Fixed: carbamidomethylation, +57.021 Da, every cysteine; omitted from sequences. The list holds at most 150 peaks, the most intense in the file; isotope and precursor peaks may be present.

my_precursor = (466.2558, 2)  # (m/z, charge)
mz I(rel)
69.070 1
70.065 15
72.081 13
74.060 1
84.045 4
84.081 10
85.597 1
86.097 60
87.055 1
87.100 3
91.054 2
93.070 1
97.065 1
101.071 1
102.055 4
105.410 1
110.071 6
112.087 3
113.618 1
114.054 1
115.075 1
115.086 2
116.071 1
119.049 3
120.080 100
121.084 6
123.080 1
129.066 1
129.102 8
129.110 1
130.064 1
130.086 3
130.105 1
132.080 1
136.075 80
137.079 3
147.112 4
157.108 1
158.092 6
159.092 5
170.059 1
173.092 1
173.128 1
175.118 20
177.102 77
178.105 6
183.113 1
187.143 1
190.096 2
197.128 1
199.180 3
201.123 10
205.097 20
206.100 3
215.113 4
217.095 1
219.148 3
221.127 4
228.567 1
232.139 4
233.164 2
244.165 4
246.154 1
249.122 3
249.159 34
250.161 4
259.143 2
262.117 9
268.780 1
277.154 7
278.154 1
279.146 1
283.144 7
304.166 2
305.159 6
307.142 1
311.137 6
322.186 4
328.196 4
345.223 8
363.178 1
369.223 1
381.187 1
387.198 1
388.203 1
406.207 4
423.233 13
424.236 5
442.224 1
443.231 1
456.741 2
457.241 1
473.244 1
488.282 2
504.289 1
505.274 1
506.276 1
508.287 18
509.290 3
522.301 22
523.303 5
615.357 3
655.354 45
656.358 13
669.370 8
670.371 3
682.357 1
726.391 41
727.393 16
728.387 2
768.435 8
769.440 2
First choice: YLFYLGR
Confidence in the match: 99%
Modified residues: none; Error: +0.8 ppm; Share of listed intensity explained: 53%; Cleavages seen: 6 of 6; Order taken from the database: none
Peak annotations: 175.118 y1, 232.139 y2, 345.223 y3, 508.287 y4, 655.354 y5, 768.435 y6, 277.154 b2, 157.108 y1-H2O, 158.092 y1-NH3, 215.113 y2-NH3, 328.196 y3-NH3, 259.143 b2-H2O, 406.207 b3-H2O, 682.357 b5-H2O, 249.159 a2, 283.144 FY-CO internal, 311.137 FY internal, 86.097 immonium L/I, 112.087 immonium R-NH3, 120.080 immonium F, 136.075 immonium Y, 87.100 immonium L/I isotope, 121.084 immonium F isotope, 137.079 immonium Y isotope, 250.161 a2 isotope, 509.290 y4 isotope, 656.358 y5 isotope, 769.440 y6 isotope

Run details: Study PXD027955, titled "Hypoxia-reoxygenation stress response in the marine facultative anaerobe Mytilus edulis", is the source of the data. Sample organism: Mytilus edulis. Recorded for this sample: material: digestive gland mitochondria; extract: phosphoprotein enrichment; treatment: normoxic control. Digestion was done with trypsin. The mass spectrometer was Q Exactive.